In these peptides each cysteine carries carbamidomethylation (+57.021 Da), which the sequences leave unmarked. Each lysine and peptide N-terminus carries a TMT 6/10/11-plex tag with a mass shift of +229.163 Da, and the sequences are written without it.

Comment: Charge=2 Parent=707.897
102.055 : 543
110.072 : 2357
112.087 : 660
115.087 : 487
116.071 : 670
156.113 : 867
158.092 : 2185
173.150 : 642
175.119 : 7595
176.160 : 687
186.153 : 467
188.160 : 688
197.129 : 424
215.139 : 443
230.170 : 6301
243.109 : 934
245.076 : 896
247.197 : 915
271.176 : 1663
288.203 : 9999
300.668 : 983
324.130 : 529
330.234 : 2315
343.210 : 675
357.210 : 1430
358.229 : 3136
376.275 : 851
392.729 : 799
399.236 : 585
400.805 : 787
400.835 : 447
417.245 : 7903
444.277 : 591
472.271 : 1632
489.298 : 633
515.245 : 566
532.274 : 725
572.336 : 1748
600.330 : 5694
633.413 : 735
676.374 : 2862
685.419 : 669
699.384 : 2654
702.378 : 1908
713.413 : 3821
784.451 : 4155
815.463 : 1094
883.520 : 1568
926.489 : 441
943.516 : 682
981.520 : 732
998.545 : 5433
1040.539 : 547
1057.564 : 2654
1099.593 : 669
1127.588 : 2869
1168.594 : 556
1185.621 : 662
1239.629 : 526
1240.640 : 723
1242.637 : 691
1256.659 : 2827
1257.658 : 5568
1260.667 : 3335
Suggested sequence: QNQIAVDEIR
Confidence: almost certain, 99%
Mods: only the fixed ones; Calculated mass: 1413.7779 Da; Share of listed intensity explained: 71%; Bonds covered: 9 of 9; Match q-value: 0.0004; From protein: Myeloperoxidase (Mpo, A0A0G2K1A2); Position in protein: 535-544; Protein's organism: Rattus norvegicus; Observed mass: 1413.779 Da; Order taken from the database: none
Interpreted peaks:
- 175.12: y1
- 288.20: y2
- 417.25: y3
- 532.27: y4
- 702.38: y6
- 815.46: y7
- 943.52: y8
- 1057.56: y9
- 358.23: b1
- 472.27: b2
- 600.33: b3
- 713.41: b4
- 784.45: b5
- 883.52: b6
- 998.55: b7
- 1127.59: b8
- 158.09: y1-NH3
- 271.18: y2-NH3
- 399.24: y3-H2O
- 515.25: y4-NH3
- 926.49: y8-NH3
- 1040.54: y9-NH3
- 981.52: b7-NH3
- 330.23: a1
- 444.28: a2
- 572.34: a3
- 685.42: a4
- 1099.59: a8
- 699.38: parent-NH3^2+
- 243.11: internal NQ
- 245.08: internal DE
- 102.06: imm E
- 112.09: imm R-NH3
- 230.17: intact tag

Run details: The biological material was derived from Rattus norvegicus. Thermal proteome profiling is applied to tissues from animals dosed with the histone deacetylase inhibitor panobinostat, and to whole blood, to map proteome-wide thermal stability and organ-specific target and off-target engagement. Samples heated across a temperature range are multiplexed with TMT10 labels, so each run holds several temperature points. Proteins were subjected to digestion with trypsin. The spectra come from Q Exactive, and fragmentation was by HCD.